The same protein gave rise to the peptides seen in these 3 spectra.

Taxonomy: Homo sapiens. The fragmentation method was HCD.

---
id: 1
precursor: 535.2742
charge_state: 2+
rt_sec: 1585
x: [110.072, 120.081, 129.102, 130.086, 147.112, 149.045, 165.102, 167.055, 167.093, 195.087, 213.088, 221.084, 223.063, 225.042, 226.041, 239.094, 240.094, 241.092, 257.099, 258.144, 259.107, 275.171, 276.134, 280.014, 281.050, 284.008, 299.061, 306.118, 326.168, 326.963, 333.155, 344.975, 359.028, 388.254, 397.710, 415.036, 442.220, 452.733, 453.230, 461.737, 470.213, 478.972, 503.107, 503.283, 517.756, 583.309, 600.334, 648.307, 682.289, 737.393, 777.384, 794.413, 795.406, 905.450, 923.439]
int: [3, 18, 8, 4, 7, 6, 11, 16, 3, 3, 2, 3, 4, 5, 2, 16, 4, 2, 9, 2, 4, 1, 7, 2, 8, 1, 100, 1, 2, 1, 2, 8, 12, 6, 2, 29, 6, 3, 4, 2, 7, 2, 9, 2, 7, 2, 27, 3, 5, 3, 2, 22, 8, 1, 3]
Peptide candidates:
1. FQGHPDLQK - 99%
Identified fragments:
600.334,y5+
794.413,y7+
120.081,immonium F
129.102,y1-H2O+
470.213,b4+
276.134,b2+
147.112,y1+
442.220,a4+
388.254,y3+
682.289,b6+
130.086,y1-NH3+
453.230,y8-NH3++
259.107,b2-NH3+
923.439,b8+
110.072,immonium H
737.393,y6+
452.733,y8-H2O++
258.144,y2-NH3+
397.710,y7++
461.737,y8++
777.384,y7-NH3+
503.283,y4+
333.155,b3+
583.309,y5-NH3+
326.168,internal-PDL
275.171,y2+
905.450,y8-NH3+

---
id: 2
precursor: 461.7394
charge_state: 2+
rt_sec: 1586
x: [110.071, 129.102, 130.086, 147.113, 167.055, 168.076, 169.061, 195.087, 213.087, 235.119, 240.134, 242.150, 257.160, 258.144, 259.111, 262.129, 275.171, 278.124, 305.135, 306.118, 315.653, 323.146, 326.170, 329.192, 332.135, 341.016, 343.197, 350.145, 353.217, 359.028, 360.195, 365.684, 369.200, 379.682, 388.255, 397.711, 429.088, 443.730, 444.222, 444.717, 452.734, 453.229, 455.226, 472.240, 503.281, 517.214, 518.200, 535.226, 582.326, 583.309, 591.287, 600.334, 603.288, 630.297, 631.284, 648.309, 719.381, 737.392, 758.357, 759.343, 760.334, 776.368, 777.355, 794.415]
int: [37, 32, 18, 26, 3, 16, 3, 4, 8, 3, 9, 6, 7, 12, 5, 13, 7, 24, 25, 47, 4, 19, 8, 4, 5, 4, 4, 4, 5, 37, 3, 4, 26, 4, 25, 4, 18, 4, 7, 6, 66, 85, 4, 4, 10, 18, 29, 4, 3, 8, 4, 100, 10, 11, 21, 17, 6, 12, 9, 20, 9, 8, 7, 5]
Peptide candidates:
1. QGHPDLQK - 99%
Identified fragments:
600.334,y5+
453.229,p-NH3++
452.734,p-H2O++
306.118,b3-NH3+
110.071,immonium H
129.102,y1-H2O+
518.200,b5-NH3+
369.200,y6++
147.113,y1+
388.255,y3+
305.135,b3-H2O+
631.284,b6-NH3+
759.343,b7-NH3+
323.146,b3+
517.214,b5-H2O+
130.086,y1-NH3+
648.309,b6+
168.076,b2-H2O+
258.144,y2-NH3+
737.392,y6+
630.297,b6-H2O+
503.281,y4+
758.357,b7-H2O+
583.309,y5-NH3+
776.368,b7+
326.170,internal-PDL
213.087,internal-PD
275.171,y2+
257.160,y2-H2O+
242.150,internal-LQ
719.381,y6-H2O+
259.111,b5-H2O++
794.415,y7+
350.145,internal-HPD
379.682,b7-H2O++
535.226,b5+
195.087,internal-GH
397.711,y7++
315.653,b6-H2O++
582.326,y5-H2O+
360.195,y6-H2O++
235.119,internal-HP
169.061,b2-NH3+

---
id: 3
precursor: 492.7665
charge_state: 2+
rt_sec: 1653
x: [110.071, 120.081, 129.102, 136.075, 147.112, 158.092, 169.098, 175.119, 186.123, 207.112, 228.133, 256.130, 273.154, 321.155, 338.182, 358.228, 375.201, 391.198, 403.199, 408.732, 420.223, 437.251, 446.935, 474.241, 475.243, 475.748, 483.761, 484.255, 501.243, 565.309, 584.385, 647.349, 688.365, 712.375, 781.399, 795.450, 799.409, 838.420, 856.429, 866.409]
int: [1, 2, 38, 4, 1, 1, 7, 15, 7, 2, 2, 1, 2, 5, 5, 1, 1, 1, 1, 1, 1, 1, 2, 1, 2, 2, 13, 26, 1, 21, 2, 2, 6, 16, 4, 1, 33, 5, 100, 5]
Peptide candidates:
1. KGSFAGVYR - 99%
Identified fragments:
856.429,y8+
799.409,y7+
484.255,p-NH3++
565.309,y5+
712.375,y6+
175.119,y1+
483.761,p-H2O++
186.123,b2+
169.098,b2-NH3+
838.420,y8-H2O+
321.155,y2-NH3+
338.182,y2+
781.399,y7-H2O+
136.075,immonium Y
647.349,b7+
120.081,immonium F
228.133,internal-AGV
273.154,b3+
420.223,b4+
375.201,internal-FAGV
158.092,y1-NH3+
437.251,y3+
391.198,y7-H2O++
256.130,b3-NH3+
403.199,b4-NH3+

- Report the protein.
  Serine/threonine-protein kinase PLK4 (PLK4, O00444).

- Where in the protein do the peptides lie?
  KGSFAGVYR (20-28), FQGHPDLQK (504-512), QGHPDLQK (505-512).

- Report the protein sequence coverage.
  The peptides include 18 of the 970 residues of the protein (2%).